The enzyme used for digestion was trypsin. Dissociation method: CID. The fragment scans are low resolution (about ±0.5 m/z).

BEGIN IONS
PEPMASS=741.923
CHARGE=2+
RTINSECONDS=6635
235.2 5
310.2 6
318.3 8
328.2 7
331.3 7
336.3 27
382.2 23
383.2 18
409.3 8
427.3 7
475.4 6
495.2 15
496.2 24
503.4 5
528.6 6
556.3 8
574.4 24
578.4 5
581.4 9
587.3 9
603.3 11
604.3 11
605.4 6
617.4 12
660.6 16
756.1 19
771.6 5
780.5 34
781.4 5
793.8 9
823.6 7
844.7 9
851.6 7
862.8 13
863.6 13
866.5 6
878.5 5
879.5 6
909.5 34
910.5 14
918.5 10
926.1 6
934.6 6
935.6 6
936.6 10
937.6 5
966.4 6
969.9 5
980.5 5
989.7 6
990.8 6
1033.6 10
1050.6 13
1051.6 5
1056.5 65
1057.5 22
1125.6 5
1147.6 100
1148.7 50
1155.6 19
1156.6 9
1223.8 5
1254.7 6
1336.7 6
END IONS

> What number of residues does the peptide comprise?
13 residues long.

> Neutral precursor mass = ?
1481.831 Da, obtained as 2 × (m/z − 1.00728).

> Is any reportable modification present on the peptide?
No, none.

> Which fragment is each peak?
1147.6: y10
1148.7: y10 M+1
336.3: b3
574.4: y10^2
660.6: b6
1050.6: y9
1033.6: y9-NH3
936.6: y8
581.4: y5
318.3: b3-H2O
823.6: y7
1336.7: b12
989.7: b9
1051.6: y9 M+1
1223.8: b11
937.6: y8 M+1

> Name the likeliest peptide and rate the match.
VVHPNLLESFSLK (prob. 99%)